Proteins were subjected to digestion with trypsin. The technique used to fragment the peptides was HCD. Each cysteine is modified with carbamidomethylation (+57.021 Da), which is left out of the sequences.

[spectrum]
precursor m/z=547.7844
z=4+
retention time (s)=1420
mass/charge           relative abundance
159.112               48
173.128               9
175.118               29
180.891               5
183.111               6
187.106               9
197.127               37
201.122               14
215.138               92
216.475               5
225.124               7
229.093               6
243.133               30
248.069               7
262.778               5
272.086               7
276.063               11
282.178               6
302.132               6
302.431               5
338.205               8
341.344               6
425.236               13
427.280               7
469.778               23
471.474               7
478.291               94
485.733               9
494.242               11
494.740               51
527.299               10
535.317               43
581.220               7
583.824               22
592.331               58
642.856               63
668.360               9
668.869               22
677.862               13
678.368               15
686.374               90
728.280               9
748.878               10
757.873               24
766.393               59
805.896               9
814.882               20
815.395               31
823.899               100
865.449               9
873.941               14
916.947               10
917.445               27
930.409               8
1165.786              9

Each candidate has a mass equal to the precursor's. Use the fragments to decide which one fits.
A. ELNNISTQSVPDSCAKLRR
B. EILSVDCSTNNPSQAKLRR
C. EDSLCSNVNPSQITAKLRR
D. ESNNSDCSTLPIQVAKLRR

B, which is EILSVDCSTNNPSQAKLRR.

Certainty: almost certain
Assigned peaks: 159.112 (SV-28 internal) | 173.128 (LS-28 internal) | 175.118 (y1) | 183.111 (LS-18 internal) | 187.106 (SV internal) | 201.122 (LS internal) | 215.138 (a2) | 225.124 (b2-18) | 229.093 (NN internal) | 243.133 (b2) | 248.069 (CS internal) | 276.063 (DC internal) | 302.132 (SVD internal) | 338.205 (b3-18) | 425.236 (b4-18) | 427.280 (y3-17) | 469.778 (y8-17^2) | 478.291 (y8^2) | 535.317 (y9^2) | 583.824 (y10-17^2) | 592.331 (y10^2) | 642.856 (y11^2) | 677.862 (y12-17^2) | 678.368 (y12-17^2 iso1) | 686.374 (y12^2) | 757.873 (y13-17^2) | 766.393 (y13^2) | 815.395 (y14-17^2) | 823.899 (y14^2) | 916.947 (y16^2)